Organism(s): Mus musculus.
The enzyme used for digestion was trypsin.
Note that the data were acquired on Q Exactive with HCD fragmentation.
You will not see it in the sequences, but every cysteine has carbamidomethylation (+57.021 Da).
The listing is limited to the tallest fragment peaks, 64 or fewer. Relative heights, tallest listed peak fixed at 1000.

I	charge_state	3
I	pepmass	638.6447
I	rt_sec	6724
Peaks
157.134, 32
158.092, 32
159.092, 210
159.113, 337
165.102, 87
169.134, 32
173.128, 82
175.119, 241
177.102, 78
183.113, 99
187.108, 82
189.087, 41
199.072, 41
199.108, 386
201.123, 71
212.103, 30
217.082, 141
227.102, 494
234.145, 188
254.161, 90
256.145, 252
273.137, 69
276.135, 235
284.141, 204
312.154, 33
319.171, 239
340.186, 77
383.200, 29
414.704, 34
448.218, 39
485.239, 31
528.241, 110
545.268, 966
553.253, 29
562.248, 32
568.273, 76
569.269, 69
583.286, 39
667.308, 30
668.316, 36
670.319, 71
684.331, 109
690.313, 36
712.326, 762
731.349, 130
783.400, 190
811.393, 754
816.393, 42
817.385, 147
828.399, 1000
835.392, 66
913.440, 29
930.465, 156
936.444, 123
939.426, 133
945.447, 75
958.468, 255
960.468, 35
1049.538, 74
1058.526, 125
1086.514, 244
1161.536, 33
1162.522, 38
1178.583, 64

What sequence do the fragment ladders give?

Taking the precursor at m/z 638.6447 with its charge of 3+, we get a neutral mass of 1912.912 Da.

In the y series, reading runs from the C-terminus and begins at water plus a proton (19.018):
y1 175.119: +156.101 = R
y3 319.171: +144.052 = possibly G + S
y4 448.218: +129.047 = E
y5 545.268: +97.050 = P
y6 731.349: +186.081 = W
y7 828.399: +97.050 = P
From the last y ion to the whole peptide (MH+): 1085.52 = an unassigned stretch

b series, N-terminal end first, starting from the mass of a proton (1.007):
b2 254.161: +253.154 = possibly P + R
b3 383.200: +129.039 = E
b5 583.286: +200.086 = possibly A + E
b6 712.326: +129.040 = E
b7 811.393: +99.067 = V
b8 958.468: +147.075 = F
b9 1086.514: +128.046 = Q

Together the steps give [gap 253.154]E[gap 200.086]EVFQPWPE[gap 144.052]R, with each open stretch written as its mass.

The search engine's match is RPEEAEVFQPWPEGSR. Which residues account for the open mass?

The gap of 253.154 is RP, calculated 253.154.
The gap of 200.086 is EA, calculated 200.080.
The gap of 144.052 is GS, calculated 144.053.
Peptide mass: 1912.907 Da (calculated).

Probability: 99%
Ions assigned: 175.119 y1, 319.171 y3, 448.218 y4, 545.268 y5, 273.137 y5^2+, 731.349 y6, 828.399 y7, 414.704 y7^2+, 254.161 b2, 383.200 b3, 583.286 b5, 712.326 b6, 811.393 b7, 958.468 b8, 1086.514 b9, 158.092 y1-NH3, 528.241 y5-NH3, 939.426 y8-NH3, 684.331 a6, 783.400 a7, 930.465 a8, 1058.526 a9, 199.108 internal PE-CO, 227.102 internal PE, 256.145 internal PW-CO, 276.135 internal FQ, 284.141 internal PW, 159.092 immonium W